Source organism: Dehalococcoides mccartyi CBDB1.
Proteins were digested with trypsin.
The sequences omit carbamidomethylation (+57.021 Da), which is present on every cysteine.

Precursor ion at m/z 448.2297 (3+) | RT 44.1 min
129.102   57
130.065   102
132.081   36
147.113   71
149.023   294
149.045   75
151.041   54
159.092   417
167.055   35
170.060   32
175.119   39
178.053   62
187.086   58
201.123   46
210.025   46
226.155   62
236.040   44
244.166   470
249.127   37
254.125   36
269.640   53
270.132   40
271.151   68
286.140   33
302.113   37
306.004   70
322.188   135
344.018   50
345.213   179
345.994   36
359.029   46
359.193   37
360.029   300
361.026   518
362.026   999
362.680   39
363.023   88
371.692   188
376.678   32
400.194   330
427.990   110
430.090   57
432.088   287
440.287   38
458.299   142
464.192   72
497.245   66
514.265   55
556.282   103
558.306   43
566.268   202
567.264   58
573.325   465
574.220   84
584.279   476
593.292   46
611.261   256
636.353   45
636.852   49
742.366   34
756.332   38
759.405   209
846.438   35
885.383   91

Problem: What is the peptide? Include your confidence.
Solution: NREPSWDITPK, 0.99

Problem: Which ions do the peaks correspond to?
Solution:
147.113: y1 +K
244.166: y2 +P
345.213: y3 +T
458.299: y4 +I
573.325: y5 +D
759.405: y6 +W
846.438: y7 +S
271.151: b2 +NR
400.194: b3 +E
497.245: b4 +P
249.127: b4^2+
584.279: b5 +S
885.383: b7 +WD
129.102: y1-H2O
226.155: y2-H2O
440.287: y4-H2O
371.692: y6-NH3^2+
254.125: b2-NH3
566.268: b5-H2O
376.678: b6-H2O^2+
556.282: a5
302.113: int. WD
159.092: imm W

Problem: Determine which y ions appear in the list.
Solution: y1, y2, y3, y4, y5, y6 and y7.

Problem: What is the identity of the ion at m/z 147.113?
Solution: m/z 147.113 represents y1, namely the last residue (K), charge 1+.

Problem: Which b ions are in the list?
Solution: b2, b3, b4, b5 and b7.

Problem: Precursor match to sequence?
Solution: The theoretical m/z is 448.2298, which gives an error of -0.3 ppm.